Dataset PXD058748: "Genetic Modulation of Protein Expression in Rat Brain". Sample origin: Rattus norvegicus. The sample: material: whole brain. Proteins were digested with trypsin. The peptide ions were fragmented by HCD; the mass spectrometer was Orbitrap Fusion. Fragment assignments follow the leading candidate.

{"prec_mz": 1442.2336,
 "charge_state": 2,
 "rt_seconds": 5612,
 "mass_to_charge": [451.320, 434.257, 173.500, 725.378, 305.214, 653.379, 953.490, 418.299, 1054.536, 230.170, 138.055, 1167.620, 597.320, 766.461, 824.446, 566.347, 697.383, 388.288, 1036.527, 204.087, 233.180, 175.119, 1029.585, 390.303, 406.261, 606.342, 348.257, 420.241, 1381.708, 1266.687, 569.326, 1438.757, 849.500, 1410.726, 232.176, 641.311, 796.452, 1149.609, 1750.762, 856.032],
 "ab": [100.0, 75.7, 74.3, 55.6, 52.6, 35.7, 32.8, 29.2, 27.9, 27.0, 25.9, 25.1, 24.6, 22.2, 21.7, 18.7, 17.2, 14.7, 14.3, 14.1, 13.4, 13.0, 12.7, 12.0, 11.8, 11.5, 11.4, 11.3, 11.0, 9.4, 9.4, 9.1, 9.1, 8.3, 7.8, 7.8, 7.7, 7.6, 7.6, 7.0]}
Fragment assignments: cleaved tag at 305.21; a1 at 406.26; b1 at 434.26; y1 at 451.32; y2 at 566.35; a2 at 569.33; b2 at 597.32; y3 at 653.38; a3 at 697.38; b3 at 725.38; y4 at 766.46; a4 at 796.45; b4 at 824.45; y5-CH4SO at 849.50; b5 at 953.49; b6-H2O at 1036.53; b6 at 1054.54; b7-H2O at 1149.61; b7 at 1167.62; b8 at 1266.69; b9 at 1381.71; y10-CH4SO at 1438.76
Rank 1: (+304.21)-EYQVETIVDTLC(+57.02)TNM(+15.99)LSDK(+304.21) [99%]
Calculated monoisotopic mass: 2882.4539 Da
Matched intensity: 66%
Organism: Rattus norvegicus
Order taken from the database: T10-M15